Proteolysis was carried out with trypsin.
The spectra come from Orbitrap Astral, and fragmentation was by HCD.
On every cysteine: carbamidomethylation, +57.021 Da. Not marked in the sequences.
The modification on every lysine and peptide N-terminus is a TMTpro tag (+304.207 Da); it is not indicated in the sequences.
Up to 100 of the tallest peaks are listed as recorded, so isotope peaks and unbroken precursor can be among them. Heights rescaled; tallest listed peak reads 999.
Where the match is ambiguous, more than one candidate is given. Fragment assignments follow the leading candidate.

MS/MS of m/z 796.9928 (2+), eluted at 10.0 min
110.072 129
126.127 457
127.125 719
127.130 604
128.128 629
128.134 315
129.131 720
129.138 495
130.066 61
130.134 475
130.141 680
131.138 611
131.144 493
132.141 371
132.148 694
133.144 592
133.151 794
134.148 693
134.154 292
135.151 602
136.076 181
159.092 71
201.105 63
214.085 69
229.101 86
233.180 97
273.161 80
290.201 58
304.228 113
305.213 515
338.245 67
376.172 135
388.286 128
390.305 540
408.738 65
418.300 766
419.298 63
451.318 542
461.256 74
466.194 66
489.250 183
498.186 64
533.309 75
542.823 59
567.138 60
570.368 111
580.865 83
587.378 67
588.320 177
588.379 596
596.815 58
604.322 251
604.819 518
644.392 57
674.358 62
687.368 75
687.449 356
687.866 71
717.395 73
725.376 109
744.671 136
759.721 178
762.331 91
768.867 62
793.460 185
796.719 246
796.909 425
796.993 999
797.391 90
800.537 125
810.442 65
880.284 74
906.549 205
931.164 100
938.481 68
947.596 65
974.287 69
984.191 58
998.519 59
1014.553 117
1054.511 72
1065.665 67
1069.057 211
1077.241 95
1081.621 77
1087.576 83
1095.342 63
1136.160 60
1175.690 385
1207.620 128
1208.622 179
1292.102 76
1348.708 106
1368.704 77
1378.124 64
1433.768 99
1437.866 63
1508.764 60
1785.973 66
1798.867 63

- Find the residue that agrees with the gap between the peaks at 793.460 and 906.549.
  The gap is 113.089, which matches leucine or isoleucine (L/I), residue mass 113.084.

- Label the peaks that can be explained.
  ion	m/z
immonium H	110.072
tag reporter	126.127
tag reporter	127.125
tag reporter	127.130
tag reporter	128.128
tag reporter	128.134
tag reporter	129.131
tag reporter	129.138
tag reporter	130.134
tag reporter	130.141
tag reporter	131.138
tag reporter	131.144
tag reporter	132.141
tag reporter	132.148
tag reporter	133.144
tag reporter	133.151
tag reporter	134.148
tag reporter	134.154
tag reporter	135.151
whole tag	305.213
internal PMF	376.172
a1	390.305
b1	418.300
y1	451.318
internal PMFI	489.250
y2-H2O	570.368
internal PMFIV	588.320
y2	588.379
y3	687.449
internal PMFIVH	725.376
b4	793.460
parent++	796.993
y4	800.537
b5	906.549
y5	947.596
y7	1175.690

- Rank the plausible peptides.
  IPMFIVHK
Estimated confidence: 99%

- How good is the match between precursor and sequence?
  m/z calculated: 796.9957. Resulting error: -3.7 ppm.

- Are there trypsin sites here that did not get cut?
  Missed cleavages: none.